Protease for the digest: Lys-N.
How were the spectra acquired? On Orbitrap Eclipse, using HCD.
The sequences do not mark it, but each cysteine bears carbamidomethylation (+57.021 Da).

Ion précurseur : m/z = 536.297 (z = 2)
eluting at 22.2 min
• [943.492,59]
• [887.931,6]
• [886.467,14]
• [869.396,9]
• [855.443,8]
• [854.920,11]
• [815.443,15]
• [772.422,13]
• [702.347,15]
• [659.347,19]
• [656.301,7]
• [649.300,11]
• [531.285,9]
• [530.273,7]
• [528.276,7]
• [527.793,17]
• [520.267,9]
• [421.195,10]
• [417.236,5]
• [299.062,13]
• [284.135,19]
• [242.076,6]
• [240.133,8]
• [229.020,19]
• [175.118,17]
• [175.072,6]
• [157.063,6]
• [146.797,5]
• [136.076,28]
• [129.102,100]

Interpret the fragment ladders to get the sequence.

The precursor, m/z 536.297 with charge state 2+, has neutral mass 1070.579 Da.

y ladder as read from the C-terminus, with water plus a proton (19.018) as the base:
y1 175.118: +156.100 = R
y ion 531.285: +356.167 = an unread stretch
y ion 659.347: +128.062 = Q
y ion 772.422: +113.075 = L/I
y ion 886.467: +114.045 = N
y ion 943.492: +57.025 = G
From the end of the y ladder to the whole peptide (MH+): 128.09 = K

From these steps alone: KGNLQ[356.167 Da]R. Each L may be isoleucine.

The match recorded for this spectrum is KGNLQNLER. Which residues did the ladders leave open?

356.167 = NLE (calculated 356.170)
The peptide's calculated mass is 1070.583 Da.

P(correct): 0.99
Annotation:
y1	175.118
y4	531.285
y5	659.347
y6	772.422
y7	886.467
y8	943.492